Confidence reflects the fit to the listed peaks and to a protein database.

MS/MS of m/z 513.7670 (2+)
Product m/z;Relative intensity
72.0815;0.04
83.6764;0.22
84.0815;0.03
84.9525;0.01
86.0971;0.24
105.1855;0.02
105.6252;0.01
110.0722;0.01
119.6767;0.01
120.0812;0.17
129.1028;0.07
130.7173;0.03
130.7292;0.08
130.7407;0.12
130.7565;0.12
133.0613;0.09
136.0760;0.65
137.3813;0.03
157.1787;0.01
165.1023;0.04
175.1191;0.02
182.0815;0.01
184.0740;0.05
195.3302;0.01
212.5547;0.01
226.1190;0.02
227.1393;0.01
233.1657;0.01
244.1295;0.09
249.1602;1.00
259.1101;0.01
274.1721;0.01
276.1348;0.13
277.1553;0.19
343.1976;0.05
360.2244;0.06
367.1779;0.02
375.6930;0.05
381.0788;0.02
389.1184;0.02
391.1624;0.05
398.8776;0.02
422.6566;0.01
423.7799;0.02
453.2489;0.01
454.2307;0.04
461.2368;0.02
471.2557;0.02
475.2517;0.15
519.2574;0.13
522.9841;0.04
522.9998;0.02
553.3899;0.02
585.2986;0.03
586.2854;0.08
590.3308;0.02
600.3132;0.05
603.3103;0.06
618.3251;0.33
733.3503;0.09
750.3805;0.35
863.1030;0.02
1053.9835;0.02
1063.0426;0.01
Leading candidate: YIFQDKVN (0.98)
Mods: none | Formula: C48H71N11O14 | Error: +1.2 ppm | Explained intensity: 70% | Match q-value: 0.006 | Observed mass: 1025.519 Da
Ions assigned: y1 = 133.0613 | y3 = 360.2244 | y4 = 475.2517 | y5 = 603.3103 | y6 = 750.3805 | y6 2+ = 375.6930 | b2 = 277.1553 | y3-NH3 = 343.1976 | y5-H2O = 585.2986 | y5-NH3 = 586.2854 | y6-NH3 = 733.3503 | y6-NH3 2+ = 367.1779 | a2 = 249.1602 | DK internal = 244.1295 | FQ internal = 276.1348 | FQD internal = 391.1624 | QDKV internal = 471.2557 | FQDK internal = 519.2574 | immonium V = 72.0815 | immonium K-NH3 = 84.0815 | immonium L/I = 86.0971 | immonium F = 120.0812 | immonium Y = 136.0760

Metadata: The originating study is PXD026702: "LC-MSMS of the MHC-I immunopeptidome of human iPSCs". The sample analysed here came from Homo sapiens. The peptides were measured without protease digestion. Note that the instrument was Q Exactive HF.